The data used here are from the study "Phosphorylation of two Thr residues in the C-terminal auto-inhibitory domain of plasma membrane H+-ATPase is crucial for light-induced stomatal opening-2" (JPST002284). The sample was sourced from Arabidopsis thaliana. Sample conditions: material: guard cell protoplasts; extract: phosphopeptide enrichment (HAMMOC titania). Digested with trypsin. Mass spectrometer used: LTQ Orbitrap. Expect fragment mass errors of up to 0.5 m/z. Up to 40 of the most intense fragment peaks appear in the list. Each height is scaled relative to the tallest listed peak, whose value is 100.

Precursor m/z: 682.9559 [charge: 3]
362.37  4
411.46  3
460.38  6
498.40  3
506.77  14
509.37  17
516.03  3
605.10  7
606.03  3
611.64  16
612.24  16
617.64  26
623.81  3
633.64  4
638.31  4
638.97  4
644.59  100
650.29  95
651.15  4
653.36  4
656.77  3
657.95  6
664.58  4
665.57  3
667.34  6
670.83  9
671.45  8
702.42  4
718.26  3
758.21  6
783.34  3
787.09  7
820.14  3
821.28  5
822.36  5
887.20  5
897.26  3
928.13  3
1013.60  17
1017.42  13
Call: QQEEERTEPVGS(ph)S(ph)ALAR, high, 90%
Mods: phosphorylation on S12 and phosphorylation on S13
Elemental formula: C76H129N25O37P2
Error: +0.1 ppm
Cleavages seen: 3 of 16
Residues whose order the peaks leave open: Q1-E5, R6-E8, P9-V10, G11-R17
Fragment annotation:
- 362.37: y7-98^2
- 460.38: y9-98^2
- 506.77: b8-18^2
- 509.37: y9^2
- 516.03: b8^2
- 644.59: b5
- 650.29: precursor-98^3
- 653.36: y12-98^2
- 702.42: y12^2
- 783.34: b6-17
- 821.28: y7
- 1017.42: y9